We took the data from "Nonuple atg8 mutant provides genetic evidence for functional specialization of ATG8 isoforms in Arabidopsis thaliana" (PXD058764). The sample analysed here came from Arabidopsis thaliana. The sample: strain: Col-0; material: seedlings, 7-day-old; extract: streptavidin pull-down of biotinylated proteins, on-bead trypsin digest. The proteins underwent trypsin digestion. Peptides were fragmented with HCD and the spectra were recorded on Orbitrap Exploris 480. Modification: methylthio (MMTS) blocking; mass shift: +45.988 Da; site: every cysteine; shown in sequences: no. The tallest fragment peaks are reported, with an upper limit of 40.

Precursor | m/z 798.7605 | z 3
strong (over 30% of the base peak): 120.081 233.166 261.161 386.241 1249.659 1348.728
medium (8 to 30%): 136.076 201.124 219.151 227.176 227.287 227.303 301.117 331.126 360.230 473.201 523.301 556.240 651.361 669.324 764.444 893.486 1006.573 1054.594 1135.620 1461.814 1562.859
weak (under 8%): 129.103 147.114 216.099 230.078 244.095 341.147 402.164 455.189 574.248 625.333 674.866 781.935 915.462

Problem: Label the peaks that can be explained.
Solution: [(147.114, "y1 +K"), (386.241, "y4 +PAA"), (523.301, "y5 +H"), (651.361, "y6 +Q"), (764.444, "y7 +I"), (893.486, "y8 +E"), (1006.573, "y9 +L"), (1135.620, "y10 +E"), (1249.659, "y11 +N"), (625.333, "y11++"), (1348.728, "y12 +V"), (674.866, "y12++"), (1461.814, "y13 +I"), (1562.859, "y14 +T"), (781.935, "y14++"), (261.161, "b2 +LF"), (360.230, "b3 +V"), (129.103, "y1-H2O"), (201.124, "y2-NH3"), (915.462, "b9-H2O"), (233.166, "a2"), (216.099, "TN internal"), (230.078, "ND internal"), (244.095, "NE internal"), (301.117, "NDA internal"), (331.126, "TND internal"), (402.164, "TNDA internal"), (120.081, "imm. F")]

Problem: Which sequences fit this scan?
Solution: LFVTNDAATIVNELEIQHPAAK
Est. probability: 99%